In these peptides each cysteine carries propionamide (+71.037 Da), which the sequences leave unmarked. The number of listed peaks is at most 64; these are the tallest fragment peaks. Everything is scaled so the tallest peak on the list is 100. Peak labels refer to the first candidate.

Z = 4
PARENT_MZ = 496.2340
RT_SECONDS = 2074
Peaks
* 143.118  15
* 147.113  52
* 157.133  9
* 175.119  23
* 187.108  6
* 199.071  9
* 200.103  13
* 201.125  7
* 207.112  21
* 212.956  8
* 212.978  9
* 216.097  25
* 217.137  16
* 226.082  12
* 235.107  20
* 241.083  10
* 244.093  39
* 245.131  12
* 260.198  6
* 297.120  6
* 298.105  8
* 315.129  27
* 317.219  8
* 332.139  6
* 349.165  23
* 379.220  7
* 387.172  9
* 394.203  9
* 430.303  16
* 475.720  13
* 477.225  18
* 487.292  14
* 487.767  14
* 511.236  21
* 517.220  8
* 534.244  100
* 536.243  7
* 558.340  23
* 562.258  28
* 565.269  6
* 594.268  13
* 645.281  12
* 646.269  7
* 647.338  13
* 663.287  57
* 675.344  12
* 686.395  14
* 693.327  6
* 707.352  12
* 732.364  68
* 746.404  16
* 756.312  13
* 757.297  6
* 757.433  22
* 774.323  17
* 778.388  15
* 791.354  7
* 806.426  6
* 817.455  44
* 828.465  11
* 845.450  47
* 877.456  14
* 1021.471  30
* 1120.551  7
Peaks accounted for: {"y1": 175.119, "y2": 349.165, "y3": 477.225, "y4": 534.244, "y5": 663.287, "y6": 791.354, "b2": 244.093, "b3": 315.129, "b9 2+": 475.720, "b10": 1021.471, "b10 2+": 511.236, "y2-NH3": 332.139, "y4-NH3": 517.220, "y5-H2O": 645.281, "y6-NH3": 774.323, "y6-H2O 2+": 387.172, "b2-H2O": 226.082, "b3-H2O": 297.120, "b3-NH3": 298.105, "a2": 216.097, "int. QA": 200.103}
Possible peptides:
1. NEAIQAAHDAVAQEGQCR: 99%
Modified residues: only the fixed ones; Calculated monoisotopic mass: 1980.9072 Da; Explained intensity: 41%; Bond coverage: 10 of 17; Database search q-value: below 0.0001; Measured neutral mass: 1980.907 Da

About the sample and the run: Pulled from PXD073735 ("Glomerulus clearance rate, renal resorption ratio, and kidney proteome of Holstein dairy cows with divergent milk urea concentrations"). The sample analysed here came from Bos taurus. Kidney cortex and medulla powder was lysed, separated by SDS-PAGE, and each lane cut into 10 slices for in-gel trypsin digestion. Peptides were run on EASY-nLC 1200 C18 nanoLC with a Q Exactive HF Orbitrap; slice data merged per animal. Enzyme used for proteolysis: trypsin. Acquisition instrument: Q Exactive HF.